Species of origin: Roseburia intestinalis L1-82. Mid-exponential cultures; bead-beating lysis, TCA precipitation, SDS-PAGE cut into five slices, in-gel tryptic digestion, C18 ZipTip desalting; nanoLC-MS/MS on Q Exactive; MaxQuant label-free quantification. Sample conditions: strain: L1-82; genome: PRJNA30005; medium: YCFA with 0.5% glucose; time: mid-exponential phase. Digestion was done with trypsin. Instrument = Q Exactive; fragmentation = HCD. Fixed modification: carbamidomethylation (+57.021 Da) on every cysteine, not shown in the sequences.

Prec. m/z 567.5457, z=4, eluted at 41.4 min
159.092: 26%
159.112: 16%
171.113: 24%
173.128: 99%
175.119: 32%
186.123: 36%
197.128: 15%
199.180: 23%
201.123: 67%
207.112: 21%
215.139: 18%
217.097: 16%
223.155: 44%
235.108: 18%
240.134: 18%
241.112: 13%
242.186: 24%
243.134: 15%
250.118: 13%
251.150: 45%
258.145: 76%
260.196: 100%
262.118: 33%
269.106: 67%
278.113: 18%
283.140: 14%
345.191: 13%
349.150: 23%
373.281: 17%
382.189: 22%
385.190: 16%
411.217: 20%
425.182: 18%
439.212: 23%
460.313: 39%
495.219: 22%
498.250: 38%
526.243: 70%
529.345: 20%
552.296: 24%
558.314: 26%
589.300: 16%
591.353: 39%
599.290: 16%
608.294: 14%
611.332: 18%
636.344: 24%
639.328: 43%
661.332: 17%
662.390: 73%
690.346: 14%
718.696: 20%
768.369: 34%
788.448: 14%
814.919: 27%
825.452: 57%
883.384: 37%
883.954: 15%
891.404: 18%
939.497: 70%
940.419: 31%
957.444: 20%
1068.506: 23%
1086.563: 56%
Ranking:
- ISGIMHIEN(deam)GKFNYAMSILK - highly likely
PTMs: deamidation on N9; Theoretical neutral mass: 2266.1490 Da; Bonds covered: 14 of 19; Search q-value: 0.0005; Precursor neutral mass: 2266.154 Da
Annotation: 171.113 (int. GI), 173.128 (a2), 186.123 (int. GK), 201.123 (b2), 207.112 (int. YA-28), 215.139 (int. IE-28), 223.155 (int. HI-28), 235.108 (int. YA), 240.134 (b3-18), 241.112 (int. MH-28), 242.186 (y2-18), 243.134 (int. IE), 250.118 (int. NY-28), 251.150 (int. HI), 258.145 (b3), 260.196 (y2), 262.118 (int. FN), 269.106 (int. MH), 278.113 (int. NY), 349.150 (int. NYA), 373.281 (y3), 382.189 (int. IMH), 425.182 (int. FNY), 439.212 (int. GIMH), 460.313 (y4), 495.219 (int. HIEN(deam)), 589.300 (y15(3+)), 591.353 (y5), 611.332 (a6), 636.344 (y11(2+)), 639.328 (b6), 662.390 (y6), 718.696 (y19(3+)), 814.919 (y14(2+)), 825.452 (y7), 939.497 (y8), 1086.563 (y9)